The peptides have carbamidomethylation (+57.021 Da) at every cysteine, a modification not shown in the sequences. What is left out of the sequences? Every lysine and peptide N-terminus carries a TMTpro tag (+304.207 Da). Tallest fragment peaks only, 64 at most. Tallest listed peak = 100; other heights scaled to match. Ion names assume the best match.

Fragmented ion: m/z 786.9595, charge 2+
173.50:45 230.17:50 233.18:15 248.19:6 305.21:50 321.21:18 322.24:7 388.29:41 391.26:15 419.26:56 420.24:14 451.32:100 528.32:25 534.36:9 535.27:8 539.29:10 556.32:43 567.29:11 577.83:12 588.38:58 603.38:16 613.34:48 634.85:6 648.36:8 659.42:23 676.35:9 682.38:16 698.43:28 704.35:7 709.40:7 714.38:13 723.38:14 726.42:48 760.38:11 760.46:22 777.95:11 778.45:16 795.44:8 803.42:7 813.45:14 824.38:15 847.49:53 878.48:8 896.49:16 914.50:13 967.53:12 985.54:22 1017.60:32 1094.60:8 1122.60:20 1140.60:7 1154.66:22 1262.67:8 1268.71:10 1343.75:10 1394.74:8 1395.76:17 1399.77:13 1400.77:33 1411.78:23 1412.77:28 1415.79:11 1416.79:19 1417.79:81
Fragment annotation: whole tag = 305.21; a(1) = 391.26; b(1) = 419.26; y(1) = 451.32; a(2) = 528.32; b(2)-NH3 = 539.29; b(2) = 556.32; y(8)²⁺ = 577.83; y(2) = 588.38; b(3) = 613.34; y(3) = 659.42; a(4) = 698.43; b(4)-NH3 = 709.40; b(4) = 726.42; y(4) = 760.46; precursor-H2O²⁺ = 777.95; precursor-NH3²⁺ = 778.45; b(5)-H2O = 795.44; b(5) = 813.45; y(5) = 847.49; b(6)-H2O = 896.49; b(6) = 914.50; b(7)-H2O = 967.53; b(7) = 985.54; y(7) = 1017.60; a(8) = 1094.60; b(8) = 1122.60; y(8) = 1154.66
Plausible peptides:
1) NHGISTAHK, high
Chemical formula: C56[13C]14H115N17[15N]4O19; Calculated monoisotopic mass: 1571.9029 Da

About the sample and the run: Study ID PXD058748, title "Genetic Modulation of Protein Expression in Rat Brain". The sample derives from Rattus norvegicus. Experimental condition: material: whole brain. Proteolysis: trypsin. MS instrument: Orbitrap Fusion | fragmentation: HCD.